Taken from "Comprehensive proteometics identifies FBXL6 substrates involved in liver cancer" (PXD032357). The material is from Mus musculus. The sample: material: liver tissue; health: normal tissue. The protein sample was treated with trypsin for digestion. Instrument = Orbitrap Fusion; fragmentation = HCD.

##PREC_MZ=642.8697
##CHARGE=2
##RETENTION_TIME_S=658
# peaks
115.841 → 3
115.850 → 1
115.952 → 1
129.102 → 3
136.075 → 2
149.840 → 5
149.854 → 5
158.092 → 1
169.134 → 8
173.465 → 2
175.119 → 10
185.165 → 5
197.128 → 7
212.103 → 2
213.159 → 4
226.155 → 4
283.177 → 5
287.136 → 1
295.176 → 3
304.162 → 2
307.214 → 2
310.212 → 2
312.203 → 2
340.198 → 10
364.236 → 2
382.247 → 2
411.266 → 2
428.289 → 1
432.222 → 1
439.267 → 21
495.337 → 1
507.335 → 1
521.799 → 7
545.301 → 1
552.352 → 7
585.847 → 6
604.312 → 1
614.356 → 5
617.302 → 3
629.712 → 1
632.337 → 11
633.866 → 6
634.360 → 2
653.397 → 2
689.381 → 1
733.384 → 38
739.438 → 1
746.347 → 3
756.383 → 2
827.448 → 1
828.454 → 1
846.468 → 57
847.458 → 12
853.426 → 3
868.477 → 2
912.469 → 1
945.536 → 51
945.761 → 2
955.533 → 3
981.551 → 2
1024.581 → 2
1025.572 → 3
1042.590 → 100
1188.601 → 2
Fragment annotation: 158.092 y_1-NH3, 169.134 int. PV-CO, 175.119 y_1, 185.165 int. VL-CO, 197.128 int. PV, 213.159 int. VL, 287.136 y_2-NH3, 304.162 y_2, 310.212 int. PVL, 312.203 a_2, 340.198 b_2, 439.267 b_3, 521.799 y_9++, 545.301 y_4, 552.352 b_4, 632.337 y_5, 633.866 precursor-H2O++, 634.360 precursor-NH3++, 653.397 b_5, 733.384 y_6, 828.454 y_7-H2O, 846.468 y_7, 945.536 y_8, 1024.581 y_9-H2O, 1025.572 y_9-NH3, 1042.590 y_9
Ranked matches:
1. K[GG]PVLTSQLER (secure, 99%)
Formula: C55H97N17O18
Explained intensity: 78%
Bonds covered: 8 of 9
Taxon: Mus musculus
Observed mass: 1283.725 Da